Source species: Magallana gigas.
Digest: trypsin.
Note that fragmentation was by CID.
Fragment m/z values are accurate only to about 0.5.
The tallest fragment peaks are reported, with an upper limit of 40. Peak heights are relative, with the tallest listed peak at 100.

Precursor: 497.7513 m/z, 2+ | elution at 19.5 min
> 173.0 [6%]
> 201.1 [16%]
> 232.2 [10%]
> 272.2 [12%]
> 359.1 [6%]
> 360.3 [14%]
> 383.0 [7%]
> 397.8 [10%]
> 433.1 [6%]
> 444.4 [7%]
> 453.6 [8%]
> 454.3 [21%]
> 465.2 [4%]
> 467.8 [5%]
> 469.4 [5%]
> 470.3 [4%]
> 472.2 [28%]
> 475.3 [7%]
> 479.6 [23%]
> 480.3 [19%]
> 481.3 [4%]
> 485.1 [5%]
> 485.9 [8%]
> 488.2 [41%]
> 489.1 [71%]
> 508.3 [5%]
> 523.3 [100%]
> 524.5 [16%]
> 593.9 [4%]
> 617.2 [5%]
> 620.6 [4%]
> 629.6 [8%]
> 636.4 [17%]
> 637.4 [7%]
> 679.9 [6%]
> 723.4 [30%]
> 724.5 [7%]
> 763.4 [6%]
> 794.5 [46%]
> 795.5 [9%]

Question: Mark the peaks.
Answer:
- y2, 232.2
- y3, 360.3
- y4, 523.3
- y5, 636.4
- y6, 723.4
- y7, 794.5
- y7++, 397.8
- b2, 201.1
- b3, 272.2
- b4, 359.1
- b5, 472.2
- b7, 763.4
- b5-H2O, 454.3
- a2, 173.0
- a5, 444.4
- precursor-H2O++, 489.1
- y4 iso1, 524.5
- y5 iso1, 637.4
- y6 iso1, 724.5
- y7 iso1, 795.5

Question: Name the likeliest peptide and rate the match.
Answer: AEASIYQGR
Certainty: 0.99

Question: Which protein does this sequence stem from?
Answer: Fibropellin-1 (A0A8W8JHD7), residues 119 to 127 (other genes whose proteins hold it: 1).

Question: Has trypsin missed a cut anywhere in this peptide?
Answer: There are none.

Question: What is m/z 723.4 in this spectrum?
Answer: The ion y6 gives the peak at m/z 723.4; it corresponds to the last 6 residues (SIYQGR), charge 1+.

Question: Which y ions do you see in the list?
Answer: y2, y3, y4, y5, y6 and y7.